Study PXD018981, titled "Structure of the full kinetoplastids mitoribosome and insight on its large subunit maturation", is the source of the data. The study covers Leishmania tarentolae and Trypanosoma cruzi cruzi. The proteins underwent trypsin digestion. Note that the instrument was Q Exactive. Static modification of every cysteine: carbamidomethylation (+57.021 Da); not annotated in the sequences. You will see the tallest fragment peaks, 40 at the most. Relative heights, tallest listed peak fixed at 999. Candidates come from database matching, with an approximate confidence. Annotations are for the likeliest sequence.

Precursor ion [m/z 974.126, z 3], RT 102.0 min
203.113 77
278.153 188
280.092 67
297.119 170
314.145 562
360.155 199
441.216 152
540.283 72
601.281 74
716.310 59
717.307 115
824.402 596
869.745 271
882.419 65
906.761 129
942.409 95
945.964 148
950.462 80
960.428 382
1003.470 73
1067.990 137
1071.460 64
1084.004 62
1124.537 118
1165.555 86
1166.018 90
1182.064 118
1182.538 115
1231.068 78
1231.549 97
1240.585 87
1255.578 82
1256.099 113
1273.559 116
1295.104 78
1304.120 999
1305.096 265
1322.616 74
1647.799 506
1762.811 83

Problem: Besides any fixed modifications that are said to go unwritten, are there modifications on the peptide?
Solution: Nope.

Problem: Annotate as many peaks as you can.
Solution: y(2) (278.153), b(3)-NH3 (297.119), b(3) (314.145), internal-PFD (360.155), y(3) (441.216), y(4) (540.283), internal-PFDIED (717.307), y(14)++ (824.402), y(22)+++ (869.745), y(16)++ (945.964), y(8) (950.462), y(17)++ (1003.470), y(18)++ (1067.990), y(19)++ (1124.537), y(20)++ (1182.064), b(21)-NH3++ (1182.538), b(22)++ (1240.585), y(21)++ (1255.578), b(11) (1273.559), y(22)-H2O++ (1295.104), y(22)++ (1304.120), y(14) (1647.799), y(15) (1762.811)

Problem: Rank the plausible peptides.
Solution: NAQPFDIEDKDPQGMQRPSPEVYMK, high